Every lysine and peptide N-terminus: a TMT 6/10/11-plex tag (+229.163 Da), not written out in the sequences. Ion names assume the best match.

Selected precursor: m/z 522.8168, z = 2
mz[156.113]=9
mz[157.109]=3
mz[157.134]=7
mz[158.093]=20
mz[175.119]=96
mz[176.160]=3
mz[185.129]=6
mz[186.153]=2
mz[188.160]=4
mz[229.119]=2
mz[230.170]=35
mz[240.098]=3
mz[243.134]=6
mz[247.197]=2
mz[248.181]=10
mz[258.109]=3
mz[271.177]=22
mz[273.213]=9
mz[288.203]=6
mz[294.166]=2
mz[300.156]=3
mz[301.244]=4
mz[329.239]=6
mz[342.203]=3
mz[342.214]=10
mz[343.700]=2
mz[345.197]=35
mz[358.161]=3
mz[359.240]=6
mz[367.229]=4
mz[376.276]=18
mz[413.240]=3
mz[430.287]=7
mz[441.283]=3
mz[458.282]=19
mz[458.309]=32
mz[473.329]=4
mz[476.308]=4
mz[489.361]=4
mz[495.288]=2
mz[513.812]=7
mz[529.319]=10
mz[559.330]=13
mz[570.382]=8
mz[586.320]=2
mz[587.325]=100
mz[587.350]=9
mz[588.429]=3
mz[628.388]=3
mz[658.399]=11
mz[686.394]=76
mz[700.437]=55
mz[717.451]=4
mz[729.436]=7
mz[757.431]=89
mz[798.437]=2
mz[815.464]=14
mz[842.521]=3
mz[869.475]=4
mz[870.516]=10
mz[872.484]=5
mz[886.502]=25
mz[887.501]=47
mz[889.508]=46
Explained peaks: 587.325 = b3, 175.119 = y1, 757.431 = b5, 686.394 = b4, 700.437 = y6, 345.197 = b1, 230.170 = cleaved tag, 458.309 = y4, 271.177 = y2-NH3, 158.093 = y1-NH3, 458.282 = b2, 559.330 = a3, 658.399 = a4, 870.516 = b6, 342.214 = y3-NH3, 587.350 = y5, 513.812 = prec-H2O^2, 430.287 = a2, 729.436 = a5, 157.134 = internal AL-CO, 359.240 = y3, 288.203 = y2, 243.134 = internal LE, 185.129 = internal AL, 342.203 = internal LEV, 842.521 = a6, 441.283 = y4-NH3, 300.156 = internal EVA, 413.240 = internal LEVA, 157.109 = y1-H2O, 229.119 = internal EV
Proposed peptide: DLEVALR
Certainty: high
Modifications: only the fixed ones | Precursor mass error: +1.2 ppm | Explained intensity: 72% | Bonds covered: 6 of 6 | Precursor neutral mass: 1043.619 Da

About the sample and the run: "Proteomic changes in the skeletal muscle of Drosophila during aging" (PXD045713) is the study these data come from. Species sampled: Drosophila melanogaster. Recorded for this sample: run type: fraction series; strain: w1118; material: thorax (skeletal muscle), male; mixed conditions: age 1 week and 8 weeks; fraction: 11. The sample was digested using trypsin. MS/MS on Orbitrap Fusion, fragmentation by HCD.